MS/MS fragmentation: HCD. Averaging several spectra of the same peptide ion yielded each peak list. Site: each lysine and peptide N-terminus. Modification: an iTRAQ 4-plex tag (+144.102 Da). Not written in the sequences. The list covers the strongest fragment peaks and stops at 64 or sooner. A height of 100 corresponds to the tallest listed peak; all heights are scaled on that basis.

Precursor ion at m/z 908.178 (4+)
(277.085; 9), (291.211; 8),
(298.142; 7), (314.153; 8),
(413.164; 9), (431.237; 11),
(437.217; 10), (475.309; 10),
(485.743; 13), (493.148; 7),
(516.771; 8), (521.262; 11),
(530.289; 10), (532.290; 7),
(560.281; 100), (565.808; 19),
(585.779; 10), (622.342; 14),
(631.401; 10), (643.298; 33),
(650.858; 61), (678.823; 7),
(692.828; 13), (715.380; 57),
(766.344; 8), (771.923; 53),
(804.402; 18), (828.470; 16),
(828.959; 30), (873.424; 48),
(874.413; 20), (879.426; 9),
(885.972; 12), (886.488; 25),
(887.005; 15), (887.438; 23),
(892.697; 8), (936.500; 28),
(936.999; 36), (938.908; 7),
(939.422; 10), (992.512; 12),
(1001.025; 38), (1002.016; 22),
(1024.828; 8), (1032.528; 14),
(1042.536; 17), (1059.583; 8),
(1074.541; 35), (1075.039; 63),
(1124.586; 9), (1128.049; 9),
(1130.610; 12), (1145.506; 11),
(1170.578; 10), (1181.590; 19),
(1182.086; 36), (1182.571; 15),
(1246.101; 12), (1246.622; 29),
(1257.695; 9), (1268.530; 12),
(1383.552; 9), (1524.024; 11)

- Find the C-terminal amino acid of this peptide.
  K (lysine).

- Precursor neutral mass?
  The value is 3628.683 Da, the product of (m/z − 1.00728) and 4.

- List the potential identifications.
  ASQEPFS[Phospho]PAEDVM[Oxidation]ETDLLEGLAANQDRPSK
ID confidence: 99%

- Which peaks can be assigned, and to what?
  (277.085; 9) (internal-M[Oxidation]E), (291.211; 8) (y1+),
(298.142; 7) (internal-PAE), (314.153; 8) (unknown),
(413.164; 9) (internal-PAED), (431.237; 11) (b3+),
(437.217; 10) (unknown), (475.309; 10) (unknown),
(485.743; 13) (unknown), (493.148; 7) (unknown),
(516.771; 8) (unknown), (521.262; 11) (unknown),
(530.289; 10) (y8++), (532.290; 7) (a4+),
(560.281; 100) (b4+), (565.808; 19) (y9++),
(585.779; 10) (unknown), (622.342; 14) (y10++),
(631.401; 10) (y4+), (643.298; 33) (unknown),
(650.858; 61) (y11++), (678.823; 7) (unknown),
(692.828; 13) (unknown), (715.380; 57) (y12++),
(766.344; 8) (unknown), (771.923; 53) (y13++),
(804.402; 18) (b6+), (828.470; 16) (y14++),
(828.959; 30) (y14++ M+1), (873.424; 48) (b7-H3PO4+),
(874.413; 20) (unknown), (879.426; 9) (unknown),
(885.972; 12) (y15++), (886.488; 25) (y15++ M+1),
(887.005; 15) (y15++ M+2), (887.438; 23) (unknown),
(892.697; 8) (unknown), (936.500; 28) (y16++),
(936.999; 36) (y16++ M+1), (938.908; 7) (unknown),
(939.422; 10) (unknown), (992.512; 12) (y17-NH3++),
(1001.025; 38) (y17++), (1002.016; 22) (unknown),
(1024.828; 8) (unknown), (1032.528; 14) (unknown),
(1042.536; 17) (y8-NH3+), (1059.583; 8) (y8+),
(1074.541; 35) (y18++), (1075.039; 63) (y18++ M+1),
(1124.586; 9) (unknown), (1128.049; 9) (unknown),
(1130.610; 12) (y9+), (1145.506; 11) (unknown),
(1170.578; 10) (unknown), (1181.590; 19) (y20++),
(1182.086; 36) (y20++ M+1), (1182.571; 15) (y20++ M+2),
(1246.101; 12) (y21++), (1246.622; 29) (y21++ M+1),
(1257.695; 9) (unknown), (1268.530; 12) (b10+),
(1383.552; 9) (b11+), (1524.024; 11) (unknown)

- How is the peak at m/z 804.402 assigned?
  Peak m/z 804.402 -> b6+: the first 6 residues (ASQEPF), charge 1+.

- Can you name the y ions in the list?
  y1, y4, y8, y9, y10, y11, y12, y13, y14, y15, y16, y17, y18, y20 and y21.

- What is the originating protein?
  TP53-binding protein 1 (Tp53bp1, P70399), residues 1109 to 1138.

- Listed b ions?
  b3, b4, b6, b10 and b11.